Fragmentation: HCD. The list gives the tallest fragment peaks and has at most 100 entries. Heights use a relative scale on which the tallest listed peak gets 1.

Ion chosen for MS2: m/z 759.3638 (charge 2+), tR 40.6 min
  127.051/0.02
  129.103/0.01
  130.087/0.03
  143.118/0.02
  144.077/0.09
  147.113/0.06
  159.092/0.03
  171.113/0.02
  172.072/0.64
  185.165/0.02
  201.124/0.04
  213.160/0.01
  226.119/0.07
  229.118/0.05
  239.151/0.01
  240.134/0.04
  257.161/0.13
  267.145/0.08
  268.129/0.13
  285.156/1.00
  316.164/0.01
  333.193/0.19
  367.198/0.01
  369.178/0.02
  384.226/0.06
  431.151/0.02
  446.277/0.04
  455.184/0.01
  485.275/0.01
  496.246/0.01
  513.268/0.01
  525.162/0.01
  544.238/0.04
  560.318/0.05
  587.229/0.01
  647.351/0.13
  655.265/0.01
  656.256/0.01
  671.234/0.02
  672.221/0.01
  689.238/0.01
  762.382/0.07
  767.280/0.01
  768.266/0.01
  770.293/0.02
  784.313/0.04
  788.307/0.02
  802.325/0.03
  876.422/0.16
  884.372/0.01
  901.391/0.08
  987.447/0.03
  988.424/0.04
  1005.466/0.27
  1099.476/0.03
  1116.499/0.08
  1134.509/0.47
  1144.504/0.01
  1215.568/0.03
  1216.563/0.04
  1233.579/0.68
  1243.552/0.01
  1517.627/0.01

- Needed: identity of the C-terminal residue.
  K = lysine.

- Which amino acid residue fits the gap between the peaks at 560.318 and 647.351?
  Between the peaks lies a gap of 87.033, matching serine (S), for which the residue mass is 87.032.

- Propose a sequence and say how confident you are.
  NGIVEENDSNIWK
Conf.: almost certain

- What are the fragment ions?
  y1-H2O 129.103 | y1-NH3 130.087 | int(GI-CO) 143.118 | a2 144.077 | y1 147.113 | imm(W) 159.092 | int(GI) 171.113 | b2 172.072 | int(IV-CO) 185.165 | int(VE-CO) 201.124 | int(IV) 213.160 | int(VE) 229.118 | a3 257.161 | b3-H2O 267.145 | b3-NH3 268.129 | b3 285.156 | y2-NH3 316.164 | y2 333.193 | b4-NH3 367.198 | b4 384.226 | int(NDSN) 431.151 | y3 446.277 | a5 485.275 | b5-NH3 496.246 | b5 513.268 | y4 560.318 | y5 647.351 | y6 762.382 | y7 876.422 | y8-H2O 987.447 | y8 1005.466 | y9-H2O 1116.499 | y9 1134.509 | y10-H2O 1215.568 | y10-H2O iso1 1216.563 | y10 1233.579

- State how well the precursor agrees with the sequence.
  Taking 759.3652 as the calculated m/z, the error equals -1.8 ppm.

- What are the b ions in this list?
  b2, b3, b4 and b5.